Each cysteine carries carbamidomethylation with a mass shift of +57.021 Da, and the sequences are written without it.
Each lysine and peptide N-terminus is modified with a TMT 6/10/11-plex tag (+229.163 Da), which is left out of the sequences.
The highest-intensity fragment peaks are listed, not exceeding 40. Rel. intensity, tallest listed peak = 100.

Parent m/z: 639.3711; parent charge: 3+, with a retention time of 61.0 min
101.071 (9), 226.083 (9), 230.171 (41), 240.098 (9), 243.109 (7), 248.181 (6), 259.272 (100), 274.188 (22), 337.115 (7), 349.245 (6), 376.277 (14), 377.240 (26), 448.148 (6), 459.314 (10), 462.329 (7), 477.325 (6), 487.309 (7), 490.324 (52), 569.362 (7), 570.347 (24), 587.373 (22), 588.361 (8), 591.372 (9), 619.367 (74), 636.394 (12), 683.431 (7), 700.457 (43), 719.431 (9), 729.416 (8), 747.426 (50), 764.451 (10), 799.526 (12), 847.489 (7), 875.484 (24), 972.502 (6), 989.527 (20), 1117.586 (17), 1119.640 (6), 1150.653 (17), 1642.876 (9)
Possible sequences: {"FLEQQNQVLQT(-h2o)K": "fair, 70%", "something else": "speculative, 30%"}
Explained peaks: 376.277 -> y(1) | 459.314 -> y(2) | 587.373 -> y(3) | 700.457 -> y(4) | 799.526 -> y(5) | 377.240 -> b(1) | 490.324 -> b(2) | 619.367 -> b(3) | 747.426 -> b(4) | 875.484 -> b(5) | 989.527 -> b(6) | 1117.586 -> b(7) | 569.362 -> y(3)-H2O | 570.347 -> y(3)-NH3 | 683.431 -> y(4)-NH3 | 729.416 -> b(4)-H2O | 972.502 -> b(6)-NH3 | 349.245 -> a(1) | 462.329 -> a(2) | 591.372 -> a(3) | 719.431 -> a(4) | 847.489 -> a(5) | 243.109 -> QN internal | 101.071 -> imm. Q | 230.171 -> intact tag

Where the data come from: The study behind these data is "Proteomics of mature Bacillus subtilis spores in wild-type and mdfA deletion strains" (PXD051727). The sample was taken from Bacillus subtilis PY79. Conditions of this sample: strain: PY79; material: mature spores; extract: high pH reversed-phase peptide fraction; fraction: 5. The protease here was trypsin. Data acquired on Orbitrap Fusion.